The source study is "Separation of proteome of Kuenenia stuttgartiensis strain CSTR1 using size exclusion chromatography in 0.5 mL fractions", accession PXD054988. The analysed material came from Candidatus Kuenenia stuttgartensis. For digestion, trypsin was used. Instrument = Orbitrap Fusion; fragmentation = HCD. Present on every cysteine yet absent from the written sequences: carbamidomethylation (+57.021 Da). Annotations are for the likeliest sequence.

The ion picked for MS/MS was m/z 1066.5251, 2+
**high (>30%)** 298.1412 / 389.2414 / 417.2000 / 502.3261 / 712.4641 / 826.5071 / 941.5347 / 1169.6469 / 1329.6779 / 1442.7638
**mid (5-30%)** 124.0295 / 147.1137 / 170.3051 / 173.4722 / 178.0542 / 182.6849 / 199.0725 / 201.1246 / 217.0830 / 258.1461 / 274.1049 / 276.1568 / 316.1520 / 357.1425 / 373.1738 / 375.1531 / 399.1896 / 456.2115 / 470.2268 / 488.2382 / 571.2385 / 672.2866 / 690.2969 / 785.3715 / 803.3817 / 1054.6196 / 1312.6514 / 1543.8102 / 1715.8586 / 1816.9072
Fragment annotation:
ion	m/z
y1	147.11
y2	276.16
y3	389.24
y4	502.33
y6	712.46
y7	826.51
y8	941.53
y9	1054.62
y10	1169.65
y11	1329.68
y12	1442.76
y13	1543.81
y15	1715.86
y16	1816.91
b2	217.08
b3	316.15
b4	417.20
b7	690.30
b8	803.38
y2-H2O	258.15
y11-NH3	1312.65
b2-H2O	199.07
b3-H2O	298.14
b4-H2O	399.19
b5-H2O	456.21
b6-H2O	571.24
b7-H2O	672.29
b8-H2O	785.37
int(TV)	201.12
int(TGD)	274.10
int(VTGD)	373.17
int(TGDT)	375.15
Peptide matches:
1) DTVTGDTLCDLDNPIILEK - secure
Monoisotopic mass: 2131.0355 Da; Precursor error: +0.1 ppm; Intensity explained: 91%; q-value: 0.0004; Organism: Kuenenia stuttgartiensis; Neutral mass: 2131.036 Da; Order not fixed by the main ion series: D1-T2, G5-D6, P14-I15